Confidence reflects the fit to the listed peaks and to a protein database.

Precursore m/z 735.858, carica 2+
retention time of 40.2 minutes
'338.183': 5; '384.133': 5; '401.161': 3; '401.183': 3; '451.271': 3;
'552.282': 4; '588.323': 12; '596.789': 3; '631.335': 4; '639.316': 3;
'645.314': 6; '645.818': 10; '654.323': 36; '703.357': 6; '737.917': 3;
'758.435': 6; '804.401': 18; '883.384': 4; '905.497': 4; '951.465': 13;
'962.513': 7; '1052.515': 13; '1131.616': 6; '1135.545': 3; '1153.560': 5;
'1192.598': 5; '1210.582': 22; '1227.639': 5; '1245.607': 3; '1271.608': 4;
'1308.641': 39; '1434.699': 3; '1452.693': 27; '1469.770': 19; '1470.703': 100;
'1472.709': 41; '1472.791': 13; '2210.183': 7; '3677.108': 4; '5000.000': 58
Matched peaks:
- y2, 338.183
- y3, 451.271
- y4, 588.323
- y5, 703.357
- y6, 804.401
- y7, 951.465
- y8, 1052.515
- y9, 1153.560
- y10, 1210.582
- y11(2+), 654.323
- b8, 883.384
- y9-18, 1135.545
- y10-18, 1192.598
- y10-18(2+), 596.789
- y11-18(2+), 645.314
- y11-17(2+), 645.818
- b4-18, 401.183
- precursor, 1470.703
Shortlist: {"YPGTTFTDHIYR": "99%"}
Elemental formula: C68H95N17O20; Explained intensity: 50%; Backbone bonds with an ion: 10 of 11; Precursor neutral mass: 1469.701 Da; Order taken from the database: Y11-R12

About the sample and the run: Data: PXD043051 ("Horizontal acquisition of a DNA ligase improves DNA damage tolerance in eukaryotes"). The sample material stems from Adineta vaga. Peptides were generated by digestion with trypsin. For these measurements the instrument was timsTOF Pro.